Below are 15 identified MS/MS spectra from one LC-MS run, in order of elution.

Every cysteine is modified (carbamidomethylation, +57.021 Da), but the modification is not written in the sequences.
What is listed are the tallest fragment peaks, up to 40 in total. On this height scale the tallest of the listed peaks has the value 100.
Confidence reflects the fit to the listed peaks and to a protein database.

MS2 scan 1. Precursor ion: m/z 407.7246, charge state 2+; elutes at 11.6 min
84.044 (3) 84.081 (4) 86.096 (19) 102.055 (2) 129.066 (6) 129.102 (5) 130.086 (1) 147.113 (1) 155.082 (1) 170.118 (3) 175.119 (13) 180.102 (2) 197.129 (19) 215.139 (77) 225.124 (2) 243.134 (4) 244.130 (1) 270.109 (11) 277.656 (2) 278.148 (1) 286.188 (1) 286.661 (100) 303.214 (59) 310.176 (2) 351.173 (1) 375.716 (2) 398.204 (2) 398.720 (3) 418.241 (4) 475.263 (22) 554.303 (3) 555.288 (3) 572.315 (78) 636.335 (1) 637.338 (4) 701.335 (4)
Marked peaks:
y1: 175.119
y2: 303.214
y3: 418.241
y4: 475.263
y5: 572.315
y5^2: 286.661
b2: 243.134
y2-17: 286.188
y5-18: 554.303
y5-17: 555.288
y5-18^2: 277.656
y5-17^2: 278.148
b2-18: 225.124
a1: 102.055
a2: 215.139
precursor-18^2: 398.720
int(PG): 155.082
int(DK): 244.130
int(PGD): 270.109
int(PGDK): 398.204
Imm-E-18: 84.044
Imm-K-17: 84.081
Imm-L/I: 86.096
Peptide call: EIPGDKR
Estimated confidence: 99%
Other contenders: nothing close
Theoretical neutral mass: 813.4345 Da
Precursor error: +0.2 ppm
Bond coverage: 5 of 6
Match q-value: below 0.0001
From protein: Inactive ATP-dependent zinc metalloprotease FTSHI 1 (KIW84_070709, A0A9D4VH19)

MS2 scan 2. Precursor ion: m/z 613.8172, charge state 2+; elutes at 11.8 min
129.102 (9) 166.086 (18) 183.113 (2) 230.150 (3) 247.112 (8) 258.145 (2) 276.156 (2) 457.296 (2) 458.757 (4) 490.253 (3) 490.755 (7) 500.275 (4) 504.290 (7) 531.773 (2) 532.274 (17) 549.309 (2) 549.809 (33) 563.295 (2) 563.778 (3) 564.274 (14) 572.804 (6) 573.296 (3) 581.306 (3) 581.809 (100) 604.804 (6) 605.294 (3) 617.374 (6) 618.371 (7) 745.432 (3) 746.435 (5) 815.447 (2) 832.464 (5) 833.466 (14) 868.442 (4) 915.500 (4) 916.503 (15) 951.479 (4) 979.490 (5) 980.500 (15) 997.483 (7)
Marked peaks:
y2: 276.156
y4: 490.253
y7: 868.442
y8: 997.483
y9^2: 563.295
b2: 230.150
b8: 951.479
y1-18: 129.102
y2-18: 258.145
Peptide call: TKESYKVDEK
Estimated confidence: 90%
Other contenders: nothing close
Theoretical neutral mass: 1225.6190 Da
Precursor error: +0.7 ppm
Bond coverage: 5 of 9
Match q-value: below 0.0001
From protein: Long chain acyl-CoA synthetase 9 (KIW84_061175, A0A9D5A3T3)
Probably mixed in: VM[+15.9949]M[+15.9949]SQLSNRK/2 at m/z 613.31, with b2 247.112, y4 504.290, y5 617.374, y6 745.432, y7 832.464

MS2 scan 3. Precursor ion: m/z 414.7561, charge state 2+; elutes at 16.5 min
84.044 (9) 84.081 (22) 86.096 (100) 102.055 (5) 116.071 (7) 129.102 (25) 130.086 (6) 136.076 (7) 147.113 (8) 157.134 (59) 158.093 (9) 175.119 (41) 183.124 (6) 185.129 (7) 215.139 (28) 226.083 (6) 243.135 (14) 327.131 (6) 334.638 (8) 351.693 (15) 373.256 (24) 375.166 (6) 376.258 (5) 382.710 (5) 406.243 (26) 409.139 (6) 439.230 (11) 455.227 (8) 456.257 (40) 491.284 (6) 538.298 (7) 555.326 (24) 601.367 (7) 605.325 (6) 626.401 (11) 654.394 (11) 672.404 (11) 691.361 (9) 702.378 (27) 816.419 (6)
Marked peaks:
y1: 175.119
y3: 373.256
y5: 601.367
y6: 672.404
b4: 456.257
b5: 555.326
b6: 654.394
y1-17: 158.093
b4-17: 439.230
b5-17: 538.298
a6: 626.401
precursor-17^2: 406.243
Imm-L/I: 86.096
Peptide call: RALDVVR
Estimated confidence: 99%
Other contenders: nothing close
Theoretical neutral mass: 827.4977 Da
Precursor error: -0.1 ppm
Bond coverage: 5 of 6
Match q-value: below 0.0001
From protein: Inactive ATP-dependent zinc metalloprotease FTSHI 5 (KIW84_063900, A0A9D4WB26)
Probably mixed in: AILENPNDKTK/3 at m/z 414.89, with y1 147.113, b2 185.129, y3 376.258, y4 491.284, y5 605.325, y6 702.378, y7 816.419

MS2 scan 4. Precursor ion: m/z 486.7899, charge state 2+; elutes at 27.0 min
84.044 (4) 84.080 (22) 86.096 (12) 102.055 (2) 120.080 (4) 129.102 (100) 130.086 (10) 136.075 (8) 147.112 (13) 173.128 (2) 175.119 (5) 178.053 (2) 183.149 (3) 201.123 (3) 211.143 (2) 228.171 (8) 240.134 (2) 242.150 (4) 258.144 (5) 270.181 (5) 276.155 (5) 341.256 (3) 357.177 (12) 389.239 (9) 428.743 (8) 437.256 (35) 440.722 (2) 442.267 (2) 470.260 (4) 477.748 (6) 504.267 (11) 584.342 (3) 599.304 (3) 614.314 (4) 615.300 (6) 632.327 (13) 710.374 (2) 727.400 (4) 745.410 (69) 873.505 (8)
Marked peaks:
y1: 147.112
y2: 276.155
y3: 389.239
y4: 504.267
y5: 632.327
y6: 745.410
y7: 873.505
y7^2: 437.256
b2: 228.171
b3: 341.256
b5: 584.342
y1-18: 129.102
y1-17: 130.086
y2-18: 258.144
y5-18: 614.314
y5-17: 615.300
y6-18: 727.400
y7-17^2: 428.743
b2-17: 211.143
int(LQ): 242.150
int(LQD): 357.177
int(LQDL): 470.260
Imm-E-18: 84.044
Imm-K-17: 84.080
Imm-L/I: 86.096
Imm-E: 102.055
Peptide call: VKLQDLEK
Estimated confidence: 99%
Other contenders: nothing close
Theoretical neutral mass: 971.5651 Da
Precursor error: +0.1 ppm
Bond coverage: 7 of 7
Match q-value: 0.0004

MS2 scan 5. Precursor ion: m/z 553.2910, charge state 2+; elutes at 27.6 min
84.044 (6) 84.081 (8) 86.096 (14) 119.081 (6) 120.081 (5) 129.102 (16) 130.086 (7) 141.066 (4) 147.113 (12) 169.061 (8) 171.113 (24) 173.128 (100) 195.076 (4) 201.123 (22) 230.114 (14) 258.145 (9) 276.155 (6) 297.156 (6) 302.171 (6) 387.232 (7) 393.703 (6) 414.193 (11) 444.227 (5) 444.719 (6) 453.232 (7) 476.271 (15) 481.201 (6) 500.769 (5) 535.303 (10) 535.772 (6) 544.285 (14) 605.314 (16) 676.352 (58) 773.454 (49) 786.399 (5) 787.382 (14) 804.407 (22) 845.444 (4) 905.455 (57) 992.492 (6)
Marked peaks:
y1: 147.113
y2: 276.155
y4: 476.271
y5: 605.314
y6: 676.352
y7: 804.407
y8: 905.455
y8^2: 453.232
b2: 201.123
b3: 302.171
y1-18: 129.102
y1-17: 130.086
y2-18: 258.145
y7-18: 786.399
y7-17: 787.382
y7-18^2: 393.703
y8-18^2: 444.227
y8-17^2: 444.719
y9-18^2: 500.769
a2: 173.128
precursor-18^2: 544.285
int(TQ): 230.114
Imm-E-18: 84.044
Imm-K-17: 84.081
Imm-L/I: 86.096
Peptide call: SLTQAESLEK
Estimated confidence: 99%
Other contenders: nothing close
Theoretical neutral mass: 1104.5663 Da
Precursor error: +1.1 ppm
Bond coverage: 7 of 9
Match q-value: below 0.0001
From protein: adenylate kinase (KIW84_010529, A0A9D5BE43)

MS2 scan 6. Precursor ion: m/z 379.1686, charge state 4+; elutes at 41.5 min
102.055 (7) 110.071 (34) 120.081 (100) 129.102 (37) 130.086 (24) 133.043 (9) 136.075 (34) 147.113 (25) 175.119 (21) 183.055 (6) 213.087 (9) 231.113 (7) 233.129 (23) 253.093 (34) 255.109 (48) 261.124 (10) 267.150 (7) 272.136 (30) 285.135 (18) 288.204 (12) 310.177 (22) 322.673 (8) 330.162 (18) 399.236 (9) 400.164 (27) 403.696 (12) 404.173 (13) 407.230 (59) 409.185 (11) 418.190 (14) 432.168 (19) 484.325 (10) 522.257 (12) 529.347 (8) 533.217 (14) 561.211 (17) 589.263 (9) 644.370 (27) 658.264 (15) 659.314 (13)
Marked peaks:
y1: 147.113
y2: 310.177
y3: 407.230
y4: 522.257
y5: 659.314
y5^2: 330.162
y6^2: 403.696
b2: 272.136
b3: 432.168
b4: 561.211
y1-18: 129.102
y1-17: 130.086
b2-17: 255.109
a3: 404.173
a4: 533.217
int(DP): 213.087
int(PY-28): 233.129
int(HD): 253.093
int(PY): 261.124
int(FH): 285.135
int(FHD): 400.164
Imm-E: 102.055
Imm-H: 110.071
Imm-F: 120.081
Imm-C(cam): 133.043
Imm-Y: 136.075
Peptide call: DRCEFFHDPYK
Estimated confidence: 99%
Other contenders: nothing close
Theoretical neutral mass: 1512.6456 Da
Precursor error: -0.2 ppm
Bond coverage: 9 of 10
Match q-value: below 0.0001
From protein: Single-stranded DNA-binding protein WHY1, chloroplastic (KIW84_043919, A0A9D4XJA7)

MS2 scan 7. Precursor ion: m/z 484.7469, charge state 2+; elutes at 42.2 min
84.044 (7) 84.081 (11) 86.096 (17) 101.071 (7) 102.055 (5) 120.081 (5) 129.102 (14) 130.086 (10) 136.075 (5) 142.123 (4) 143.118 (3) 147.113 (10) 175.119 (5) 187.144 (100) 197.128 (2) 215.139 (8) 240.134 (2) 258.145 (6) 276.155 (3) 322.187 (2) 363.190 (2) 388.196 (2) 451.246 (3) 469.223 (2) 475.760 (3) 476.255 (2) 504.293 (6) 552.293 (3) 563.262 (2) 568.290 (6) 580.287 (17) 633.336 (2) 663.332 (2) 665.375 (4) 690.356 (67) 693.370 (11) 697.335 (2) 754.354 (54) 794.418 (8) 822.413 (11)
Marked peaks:
y1: 175.119
y2: 322.187
y3: 469.223
y4: 568.290
y5: 697.335
y6: 754.354
b2: 215.139
y4-64: 504.293
y5-64: 633.336
y6-64: 690.356
b2-18: 197.128
a2: 187.144
Imm-E-18: 84.044
Imm-L/I: 86.096
Imm-E: 102.055
Imm-F: 120.081
Peptide call: TIGEVM[+15.9949]FR
Estimated confidence: 99%
Other contenders: nothing close
Theoretical neutral mass: 967.4797 Da
Precursor error: -0.5 ppm
Bond coverage: 6 of 7
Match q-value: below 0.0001

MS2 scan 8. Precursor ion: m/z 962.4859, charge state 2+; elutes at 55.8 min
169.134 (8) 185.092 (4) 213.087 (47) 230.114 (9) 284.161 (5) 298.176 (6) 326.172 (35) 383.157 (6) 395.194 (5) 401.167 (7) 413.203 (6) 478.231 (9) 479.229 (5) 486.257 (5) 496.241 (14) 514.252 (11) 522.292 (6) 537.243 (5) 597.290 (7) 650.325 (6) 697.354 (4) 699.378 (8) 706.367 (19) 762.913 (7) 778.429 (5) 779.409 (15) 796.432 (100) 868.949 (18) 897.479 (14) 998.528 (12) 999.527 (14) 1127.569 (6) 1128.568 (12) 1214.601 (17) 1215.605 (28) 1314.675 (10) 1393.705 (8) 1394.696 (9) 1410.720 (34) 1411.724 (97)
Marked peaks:
y6: 699.378
y7: 796.432
y8: 897.479
y9: 998.528
y10: 1127.569
y11: 1214.601
y13: 1410.720
b4: 401.167
b5: 514.252
y13-17: 1393.705
y13-17^2: 697.354
b4-18: 383.157
b5-18: 496.241
a5: 486.257
int(PVS): 284.161
int(PDL): 326.172
int(PVSE): 413.203
int(PDLPV): 522.292
int(PPNNN): 537.243
int(PPNNNI): 650.325
y9 iso1: 999.527
Peptide call: STPDLPVSETTPPNNNIK
Estimated confidence: 90%
Other contenders: nothing close
Theoretical neutral mass: 1922.9585 Da
Precursor error: -0.7 ppm
Bond coverage: 8 of 17
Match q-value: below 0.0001
From protein: Smr domain-containing protein (KIW84_042400, A0A9D4XCB9)

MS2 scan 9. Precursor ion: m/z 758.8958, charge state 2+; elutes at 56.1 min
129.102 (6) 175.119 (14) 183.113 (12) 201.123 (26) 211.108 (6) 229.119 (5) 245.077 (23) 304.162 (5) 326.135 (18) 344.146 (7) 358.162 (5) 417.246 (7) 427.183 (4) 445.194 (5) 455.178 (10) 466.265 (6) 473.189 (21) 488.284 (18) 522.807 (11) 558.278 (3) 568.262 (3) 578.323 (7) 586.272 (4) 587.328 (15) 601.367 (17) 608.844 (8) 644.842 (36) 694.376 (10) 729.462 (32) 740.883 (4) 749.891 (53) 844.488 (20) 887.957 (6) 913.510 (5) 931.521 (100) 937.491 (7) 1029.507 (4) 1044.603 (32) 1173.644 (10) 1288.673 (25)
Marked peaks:
y1: 175.119
y2: 304.162
y3: 417.246
y4: 488.284
y5: 601.367
y6: 729.462
y7: 844.488
y8: 931.521
y8^2: 466.265
y9: 1044.603
y9^2: 522.807
y10: 1173.644
y10^2: 587.328
y11: 1288.673
y11^2: 644.842
y12^2: 694.376
b2: 229.119
b3: 344.146
b4: 473.189
b5: 586.272
b9: 1029.507
y8-18: 913.510
y10-18^2: 578.323
b2-18: 211.108
b3-18: 326.135
b4-18: 455.178
b5-18: 568.262
a2: 201.123
a4: 445.194
a5: 558.278
precursor-18^2: 749.891
int(DE): 245.077
int(DEI): 358.162
Peptide call: EVDEISDKLALER
Estimated confidence: 99%
Other contenders: nothing close
Theoretical neutral mass: 1515.7781 Da
Precursor error: -0.7 ppm
Bond coverage: 12 of 12
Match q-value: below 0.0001
From protein: SLH domain-containing protein (KIW84_022914, A0A9D4YFH8)

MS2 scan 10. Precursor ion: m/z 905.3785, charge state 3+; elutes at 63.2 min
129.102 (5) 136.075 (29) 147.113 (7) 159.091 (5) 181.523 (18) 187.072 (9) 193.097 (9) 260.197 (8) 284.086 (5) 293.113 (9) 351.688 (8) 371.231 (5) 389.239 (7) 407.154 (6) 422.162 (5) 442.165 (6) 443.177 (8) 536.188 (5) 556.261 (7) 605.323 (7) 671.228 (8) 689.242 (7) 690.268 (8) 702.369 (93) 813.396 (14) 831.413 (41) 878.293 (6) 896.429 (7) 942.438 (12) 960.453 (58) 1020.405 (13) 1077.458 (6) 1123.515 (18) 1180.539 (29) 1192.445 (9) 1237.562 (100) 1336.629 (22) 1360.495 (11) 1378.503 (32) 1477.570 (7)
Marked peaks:
y1: 147.113
y2: 260.197
y3: 389.239
y5: 605.323
y6: 702.369
y6^2: 351.688
y7: 831.413
y8: 960.453
y9: 1123.515
y10: 1180.539
y11: 1237.562
y12: 1336.629
y20^2: 1077.458
b6: 690.268
b9: 1020.405
b11: 1192.445
b13: 1378.503
b14: 1477.570
y1-18: 129.102
y3-18: 371.231
y7-18: 813.396
y8-18: 942.438
b4-18: 442.165
b13-18: 1360.495
int(EG): 187.072
int(YE): 293.113
int(GGYE): 407.154
int(EEPS): 443.177
int(PSEEL): 556.261
Imm-Y: 136.075
Imm-W: 159.091
Peptide call: WGSETESNEGDGEVGGYEEPSEELK
Estimated confidence: 99%
Other contenders: nothing close
Theoretical neutral mass: 2713.1151 Da
Precursor error: -0.5 ppm
Bond coverage: 15 of 24
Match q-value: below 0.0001
From protein: RNA-binding protein cp31b (KIW84_041942, A0A9D4XD05)

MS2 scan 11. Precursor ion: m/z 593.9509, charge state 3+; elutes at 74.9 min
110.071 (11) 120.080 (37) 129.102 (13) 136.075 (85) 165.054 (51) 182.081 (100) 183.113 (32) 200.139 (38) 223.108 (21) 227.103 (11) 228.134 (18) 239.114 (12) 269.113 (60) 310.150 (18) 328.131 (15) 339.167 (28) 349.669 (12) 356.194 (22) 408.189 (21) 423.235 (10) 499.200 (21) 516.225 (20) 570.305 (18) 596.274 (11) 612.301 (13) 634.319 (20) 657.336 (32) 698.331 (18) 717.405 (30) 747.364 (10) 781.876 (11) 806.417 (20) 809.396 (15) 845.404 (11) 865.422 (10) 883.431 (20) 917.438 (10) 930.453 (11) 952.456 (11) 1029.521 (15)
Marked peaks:
y1: 182.081
y2: 269.113
y8: 917.438
b2: 228.134
b3: 356.194
b4: 516.225
b3-17: 339.167
b4-17: 499.200
b6-18: 698.331
b7-18: 845.404
b9-18: 1029.521
b11-18^2: 634.319
b13-18^2: 747.364
a2: 200.139
int(PE): 227.103
int(HT): 239.114
int(AHT): 310.150
int(IAHT): 423.235
Imm-H: 110.071
Imm-F: 120.080
Imm-Y: 136.075
Peptide call: QVQCISFIAHTPESY
Estimated confidence: 90%
Other contenders: nothing close
Theoretical neutral mass: 1778.8298 Da
Precursor error: +0.6 ppm
Bond coverage: 6 of 14
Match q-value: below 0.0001

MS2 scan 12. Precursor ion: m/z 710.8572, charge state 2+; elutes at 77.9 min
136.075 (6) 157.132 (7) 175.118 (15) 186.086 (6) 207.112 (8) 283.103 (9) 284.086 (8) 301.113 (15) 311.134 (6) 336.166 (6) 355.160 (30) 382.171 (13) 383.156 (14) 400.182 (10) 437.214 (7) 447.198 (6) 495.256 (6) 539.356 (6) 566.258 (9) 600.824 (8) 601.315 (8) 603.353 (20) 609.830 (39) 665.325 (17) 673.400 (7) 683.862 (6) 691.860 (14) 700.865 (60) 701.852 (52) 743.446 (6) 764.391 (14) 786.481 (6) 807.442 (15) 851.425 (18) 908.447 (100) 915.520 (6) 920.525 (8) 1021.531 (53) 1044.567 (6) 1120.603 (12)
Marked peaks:
y1: 175.118
y3: 437.214
y4: 566.258
y5: 665.325
y6: 764.391
y7: 851.425
y8: 908.447
y9: 1021.531
y10: 1120.603
b2: 186.086
b3: 301.113
b4: 400.182
b3-18: 283.103
b3-17: 284.086
b4-18: 382.171
b4-17: 383.156
b5-18: 495.256
precursor-18^2: 701.852
Peptide call: QGDVLGSVVEFDR
Estimated confidence: 99%
Other contenders: nothing close
Theoretical neutral mass: 1419.6994 Da
Precursor error: +0.3 ppm
Bond coverage: 10 of 12
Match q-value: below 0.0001
From protein: Uncharacterized protein (KIW84_064100, A0A9D4WBP2)

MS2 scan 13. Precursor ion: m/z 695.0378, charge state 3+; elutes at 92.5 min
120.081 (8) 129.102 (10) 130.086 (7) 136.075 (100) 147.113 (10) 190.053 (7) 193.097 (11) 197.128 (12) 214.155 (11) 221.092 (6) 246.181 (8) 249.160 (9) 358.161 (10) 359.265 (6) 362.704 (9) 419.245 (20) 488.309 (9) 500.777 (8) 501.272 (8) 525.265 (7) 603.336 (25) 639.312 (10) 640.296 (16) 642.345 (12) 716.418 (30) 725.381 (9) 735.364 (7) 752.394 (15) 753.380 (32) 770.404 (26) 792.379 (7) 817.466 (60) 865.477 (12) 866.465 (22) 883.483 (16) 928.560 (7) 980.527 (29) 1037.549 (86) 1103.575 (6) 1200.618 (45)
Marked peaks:
y1: 147.113
y2: 246.181
y3: 359.265
y4: 488.309
y5: 603.336
y6: 716.418
y7: 817.466
y8: 980.527
y9: 1037.549
y10: 1200.618
b7: 770.404
b8: 883.483
b10: 1103.575
y1-18: 129.102
y1-17: 130.086
b5-17: 525.265
b6-18: 639.312
b6-17: 640.296
b7-18: 752.394
b7-17: 753.380
b8-18: 865.477
b8-17: 866.465
a2: 214.155
int(YG-28): 193.097
int(YG): 221.092
int(LDE): 358.161
Imm-Y: 136.075
Peptide call: QLGKDDILYGYTLDELVK
Estimated confidence: 99%
Other contenders: nothing close
Theoretical neutral mass: 2082.0885 Da
Precursor error: +1.5 ppm
Bond coverage: 11 of 17
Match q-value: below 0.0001
From protein: superoxide dismutase (KIW84_053281, A0A9D4WUN8)

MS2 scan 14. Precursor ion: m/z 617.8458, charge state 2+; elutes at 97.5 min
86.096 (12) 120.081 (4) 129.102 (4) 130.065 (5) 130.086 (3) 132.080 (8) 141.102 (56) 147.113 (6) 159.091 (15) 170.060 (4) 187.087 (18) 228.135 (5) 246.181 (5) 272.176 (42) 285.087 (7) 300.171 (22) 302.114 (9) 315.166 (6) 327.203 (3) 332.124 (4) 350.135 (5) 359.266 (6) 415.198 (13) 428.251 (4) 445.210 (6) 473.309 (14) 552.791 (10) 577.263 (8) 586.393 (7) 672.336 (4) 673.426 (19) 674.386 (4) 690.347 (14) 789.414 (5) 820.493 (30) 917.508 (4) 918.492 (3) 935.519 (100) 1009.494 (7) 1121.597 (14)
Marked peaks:
y1: 147.113
y2: 246.181
y3: 359.266
y4: 473.309
y5: 586.393
y6: 673.426
y7: 820.493
y8: 935.519
y9: 1121.597
b2: 300.171
b3: 415.198
y1-18: 129.102
y1-17: 130.086
y8-18: 917.508
y8-17: 918.492
y9-17^2: 552.791
a2: 272.176
int(IN): 228.135
int(WD): 302.114
int(SIN): 315.166
int(NLV): 327.203
int(DFS-18): 332.124
int(DFS): 350.135
int(SINL): 428.251
Imm-L/I: 86.096
Imm-F: 120.081
Imm-W: 159.091
Peptide call: LWDFSINLVK
Estimated confidence: 99%
Other contenders: nothing close
Theoretical neutral mass: 1233.6758 Da
Precursor error: +1.0 ppm
Bond coverage: 9 of 9
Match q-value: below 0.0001

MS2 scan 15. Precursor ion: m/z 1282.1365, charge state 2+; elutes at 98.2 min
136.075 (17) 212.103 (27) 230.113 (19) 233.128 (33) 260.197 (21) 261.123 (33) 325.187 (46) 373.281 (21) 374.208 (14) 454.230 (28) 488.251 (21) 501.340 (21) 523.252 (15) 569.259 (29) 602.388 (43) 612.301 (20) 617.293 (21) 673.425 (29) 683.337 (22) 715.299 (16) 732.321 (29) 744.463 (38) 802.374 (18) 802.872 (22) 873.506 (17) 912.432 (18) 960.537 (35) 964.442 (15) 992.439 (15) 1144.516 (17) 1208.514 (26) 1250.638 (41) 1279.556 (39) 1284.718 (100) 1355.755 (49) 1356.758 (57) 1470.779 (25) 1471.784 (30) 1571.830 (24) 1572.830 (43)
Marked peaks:
y2: 260.197
y3: 373.281
y4: 501.340
y5: 602.388
y6: 673.425
y7: 744.463
y8: 873.506
y9: 960.537
y12: 1284.718
y13: 1355.755
y14: 1470.779
y15: 1571.830
b2: 261.123
b3: 374.208
b4: 488.251
b5: 617.293
b6: 732.321
b8: 992.439
b10: 1208.514
b11: 1279.556
b6-17: 715.299
b10-64: 1144.516
a2: 233.128
a8: 964.442
int(PN): 212.103
int(TQ): 230.113
int(PLN): 325.187
int(PLNE): 454.230
int(PLNED): 569.259
int(PNLSEA): 612.301
Imm-Y: 136.075
y13 iso1: 1356.758
y14 iso1: 1471.784
y15 iso1: 1572.830
Peptide call: YPLNEDM[+15.9949]LTDAPNLSEAATQLIK
Estimated confidence: 99%
Other contenders: nothing close
Theoretical neutral mass: 2562.2523 Da
Precursor error: +2.4 ppm
Bond coverage: 17 of 22
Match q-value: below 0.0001

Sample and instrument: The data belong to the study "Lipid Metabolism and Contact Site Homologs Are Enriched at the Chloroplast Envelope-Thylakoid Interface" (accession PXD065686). Sample organism: Lathyrus oleraceus. Sample conditions: material: chloroplast membrane fraction; extract: sucrose gradient membrane fraction, in-gel tryptic digest. Proteolysis: trypsin. Instrument for these spectra: Orbitrap Eclipse.